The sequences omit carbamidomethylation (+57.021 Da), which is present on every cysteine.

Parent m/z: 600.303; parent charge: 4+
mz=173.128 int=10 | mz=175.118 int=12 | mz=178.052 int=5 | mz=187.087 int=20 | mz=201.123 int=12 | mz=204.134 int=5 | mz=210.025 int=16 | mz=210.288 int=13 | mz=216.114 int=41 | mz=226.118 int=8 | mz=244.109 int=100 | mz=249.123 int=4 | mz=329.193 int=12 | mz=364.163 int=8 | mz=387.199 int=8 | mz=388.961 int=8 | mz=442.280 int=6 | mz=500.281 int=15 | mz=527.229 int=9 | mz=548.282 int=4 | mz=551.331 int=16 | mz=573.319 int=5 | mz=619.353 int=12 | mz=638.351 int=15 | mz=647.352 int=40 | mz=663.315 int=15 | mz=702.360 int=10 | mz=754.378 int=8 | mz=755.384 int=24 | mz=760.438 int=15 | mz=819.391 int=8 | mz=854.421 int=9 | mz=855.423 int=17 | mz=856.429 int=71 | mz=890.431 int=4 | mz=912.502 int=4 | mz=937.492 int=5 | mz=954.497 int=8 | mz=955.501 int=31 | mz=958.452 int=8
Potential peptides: {"RTELFIAAEGIHTGQFVYCGK selected as M+1": "moderate, 75%", "RTELFIAAEGIHTGQ[+0.9840]FVYCGK": "very weak, 5%"}
Protein's organism: Homo sapiens
Observed mass: 2397.183 Da (M+1 peak)
Peak identities under the best match: y2 = 204.134, y3 = 364.163, y4 = 527.229, y8 = 958.452, y15 2+ = 819.391, b3 = 387.199, b4 = 500.281, b5 = 647.352, b6 = 760.438, a5 = 619.353

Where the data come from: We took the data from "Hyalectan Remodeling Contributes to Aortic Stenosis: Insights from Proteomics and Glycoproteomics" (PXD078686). organism=Homo sapiens. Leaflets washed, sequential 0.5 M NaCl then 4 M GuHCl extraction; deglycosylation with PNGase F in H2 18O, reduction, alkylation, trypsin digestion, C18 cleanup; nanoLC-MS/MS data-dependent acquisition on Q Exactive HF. Conditions of this sample: material: aortic valve leaflet; extract: 4 M guanidine hydrochloride extract (core matrisome), deglycosylated. Proteolytic enzyme: trypsin. These are HCD spectra acquired on Q Exactive HF.